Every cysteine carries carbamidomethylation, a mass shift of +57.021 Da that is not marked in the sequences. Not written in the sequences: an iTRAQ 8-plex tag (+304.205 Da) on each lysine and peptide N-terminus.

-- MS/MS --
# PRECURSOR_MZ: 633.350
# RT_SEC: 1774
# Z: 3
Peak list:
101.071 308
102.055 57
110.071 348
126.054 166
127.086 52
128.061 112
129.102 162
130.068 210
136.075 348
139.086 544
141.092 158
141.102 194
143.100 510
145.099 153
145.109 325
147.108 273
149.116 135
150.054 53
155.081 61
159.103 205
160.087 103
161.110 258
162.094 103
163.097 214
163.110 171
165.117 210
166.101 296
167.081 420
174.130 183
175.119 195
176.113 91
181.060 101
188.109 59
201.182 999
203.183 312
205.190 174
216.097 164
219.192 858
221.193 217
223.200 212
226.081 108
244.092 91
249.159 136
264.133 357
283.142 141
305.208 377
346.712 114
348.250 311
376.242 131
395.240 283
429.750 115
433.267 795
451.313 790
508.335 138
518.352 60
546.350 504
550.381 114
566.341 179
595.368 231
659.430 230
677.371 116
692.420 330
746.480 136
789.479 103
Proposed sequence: QLLSQTNDQDK (confidence 99%)
PTMs: only the fixed ones
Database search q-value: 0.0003
Taxon: Drosophila melanogaster
Measured neutral mass: 1897.028 Da
Residues the ladder does not order: S4-Q9
Peak identities: imm. Q at 101.071, intact tag at 305.208, b1 at 433.267, y1 at 451.313, a2 at 518.352, b2 at 546.350, y2 at 566.341, b3 at 659.430, y3-NH3 at 677.371

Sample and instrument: organism=Drosophila melanogaster. The study asks how Wolbachia (wMel) infection changes the phosphoproteome of the male reproductive system of Drosophila melanogaster, in relation to spermatogenesis. Male reproductive systems from Wolbachia-infected flies and uninfected (Wolbachia-free) flies were compared in three biological replicates each using iTRAQ labelling and phosphopeptide enrichment. Recorded for this sample: material: male reproductive system (testis, accessory gland, ejaculatory duct, ejaculatory bulb); extract: TiO2 phosphopeptide enrichment; mixed conditions: Wolbachia wMel-infected and uninfected males, 3 replicates each. The sample was digested using trypsin. Fragmentation was carried out by HCD, with Q Exactive HF as the instrument.